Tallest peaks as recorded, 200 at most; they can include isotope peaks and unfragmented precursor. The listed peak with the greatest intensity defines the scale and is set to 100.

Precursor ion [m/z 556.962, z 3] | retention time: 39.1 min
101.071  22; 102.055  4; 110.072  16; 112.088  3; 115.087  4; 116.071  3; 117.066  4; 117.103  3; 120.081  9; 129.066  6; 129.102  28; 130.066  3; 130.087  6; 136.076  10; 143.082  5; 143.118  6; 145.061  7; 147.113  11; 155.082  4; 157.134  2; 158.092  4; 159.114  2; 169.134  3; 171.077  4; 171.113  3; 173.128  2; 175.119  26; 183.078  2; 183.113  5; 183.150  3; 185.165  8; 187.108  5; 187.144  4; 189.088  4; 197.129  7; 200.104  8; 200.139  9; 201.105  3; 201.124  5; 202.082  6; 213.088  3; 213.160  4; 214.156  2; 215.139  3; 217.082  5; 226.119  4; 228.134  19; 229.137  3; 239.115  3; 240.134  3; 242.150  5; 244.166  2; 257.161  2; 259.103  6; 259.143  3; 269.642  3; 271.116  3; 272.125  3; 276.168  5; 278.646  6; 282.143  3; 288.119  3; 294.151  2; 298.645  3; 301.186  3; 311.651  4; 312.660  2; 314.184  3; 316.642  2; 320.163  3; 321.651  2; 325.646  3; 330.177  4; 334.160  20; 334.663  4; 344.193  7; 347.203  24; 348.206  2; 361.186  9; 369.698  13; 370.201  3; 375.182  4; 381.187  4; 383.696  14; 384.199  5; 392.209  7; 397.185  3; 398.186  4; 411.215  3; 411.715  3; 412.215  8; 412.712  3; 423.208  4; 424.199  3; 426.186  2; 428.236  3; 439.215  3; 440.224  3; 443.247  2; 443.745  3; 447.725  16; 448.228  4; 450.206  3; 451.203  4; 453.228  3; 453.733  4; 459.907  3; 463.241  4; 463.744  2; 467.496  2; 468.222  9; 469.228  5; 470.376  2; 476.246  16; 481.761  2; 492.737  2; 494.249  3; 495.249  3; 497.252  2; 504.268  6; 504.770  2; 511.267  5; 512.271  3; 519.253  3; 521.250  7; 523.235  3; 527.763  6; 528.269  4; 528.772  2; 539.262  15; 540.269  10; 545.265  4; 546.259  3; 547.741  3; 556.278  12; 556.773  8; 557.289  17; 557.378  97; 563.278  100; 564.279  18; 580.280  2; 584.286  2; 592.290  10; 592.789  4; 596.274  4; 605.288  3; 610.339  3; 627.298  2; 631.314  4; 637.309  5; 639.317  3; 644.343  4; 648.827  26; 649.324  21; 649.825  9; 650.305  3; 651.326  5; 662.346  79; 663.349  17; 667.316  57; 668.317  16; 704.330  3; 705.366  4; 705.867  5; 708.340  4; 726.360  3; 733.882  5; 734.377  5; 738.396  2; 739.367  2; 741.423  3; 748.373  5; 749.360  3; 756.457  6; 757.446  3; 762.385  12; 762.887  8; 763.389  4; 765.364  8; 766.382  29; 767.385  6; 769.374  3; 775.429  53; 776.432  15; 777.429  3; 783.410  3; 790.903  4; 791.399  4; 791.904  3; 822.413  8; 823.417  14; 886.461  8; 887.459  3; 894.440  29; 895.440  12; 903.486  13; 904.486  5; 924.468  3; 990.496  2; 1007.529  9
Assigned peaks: 175.119: y1 +R; 276.168: y2 +T; 347.203: y3 +A; 476.246: y4 +E; 563.278: y5 +S; 282.143: y5++; 662.346: y6 +V; 775.429: y7 +L; 903.486: y8 +Q; 143.082: b2 +AA; 381.187: b4 +TH; 468.222: b5 +S; 539.262: b6 +A; 667.316: b7 +Q; 334.160: b7++; 766.382: b8 +V; 383.696: b8++; 894.440: b9 +Q; 447.725: b9++; 1007.529: b10 +L; 504.268: b10++; 158.092: y1-NH3; 259.143: y2-NH3; 330.177: y3-NH3; 545.265: y5-H2O; 644.343: y6-H2O; 886.461: y8-NH3; 443.247: y8-H2O++; 790.903: y15-NH3++; 226.119: b3-H2O; 450.206: b5-H2O; 521.250: b6-H2O; 325.646: b7-NH3++; 748.373: b8-H2O; 749.360: b8-NH3; 375.182: b8-NH3++; 439.215: b9-NH3++; 990.496: b10-NH3; 739.367: b15-NH3++; 115.087: a2; 440.224: a5; 639.317: a7; 159.114: internal VS-CO; 185.165: internal LV-CO; 187.108: internal VS; 189.088: internal SE-CO; 200.104: internal AQ; 200.139: internal QV-CO; 213.160: internal LV; 214.156: internal QL-CO; 217.082: internal SE; 228.134: internal QV; 239.115: internal TH; 242.150: internal QL; 288.119: internal SEA; 397.185: internal ATHS; 101.071: immonium Q; 102.055: immonium E; 110.072: immonium H; 112.088: immonium R-NH3; 229.137: internal QV isotope; 334.663: b7++ isotope; 348.206: y3 isotope; 384.199: b8++ isotope; 448.228: b9++ isotope; 469.228: b5 isotope; 504.770: b10++ isotope; 540.269: b6 isotope; 564.279: y5 isotope; 663.349: y6 isotope; 668.317: b7 isotope; 767.385: b8 isotope; 776.432: y7 isotope; 777.429: y7 2nd isotope; 791.399: y15-NH3++ isotope; 791.904: y15-NH3++ 2nd isotope; 887.459: y8-NH3 isotope; 895.440: b9 isotope; 904.486: y8 isotope
Candidate peptides:
1. AATHSAQVQLVSEATR, probability 99%
Chemical formula: C69H117N23O25
Calculated mass: 1667.8591 Da
Source protein: UPF0488 protein C8orf33 homolog (Q3U6N9)
Taxon: Mus musculus
Observed mass: 1667.864 Da

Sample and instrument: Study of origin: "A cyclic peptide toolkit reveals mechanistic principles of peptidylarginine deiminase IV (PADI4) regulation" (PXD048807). Species of origin: Mus musculus. Enzymatic digestion was performed using trypsin. The mass spectrometer used was Q Exactive, with HCD as the fragmentation method.